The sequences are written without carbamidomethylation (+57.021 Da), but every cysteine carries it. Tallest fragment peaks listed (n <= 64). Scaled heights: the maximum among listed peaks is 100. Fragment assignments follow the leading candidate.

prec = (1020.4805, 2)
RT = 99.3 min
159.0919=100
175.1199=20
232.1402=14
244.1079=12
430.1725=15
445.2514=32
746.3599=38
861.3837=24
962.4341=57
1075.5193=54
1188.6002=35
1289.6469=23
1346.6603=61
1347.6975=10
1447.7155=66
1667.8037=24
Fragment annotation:
Imm-W: 159.09
y1: 175.12
y2: 232.14
int. WG: 244.11
b4: 430.17
y4: 445.25
y6: 746.36
y7: 861.38
y8: 962.43
y9: 1075.52
y10: 1188.60
y11: 1289.65
y12: 1346.66
y13: 1447.72
y15: 1667.80
Possible identities:
  GEWGYTGTLITDWDNVGR: 0.99
Modifications: none | Mass error: +3.9 ppm | Explained intensity: 98% | Residues whose order the peaks leave open: G1-W3, W13-D14, N15-V16

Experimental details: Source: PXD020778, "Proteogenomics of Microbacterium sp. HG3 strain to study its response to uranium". Species sampled: Microbacterium sp. Sample details: strain: HG3. Digest: trypsin. MS instrument: Q Exactive HF.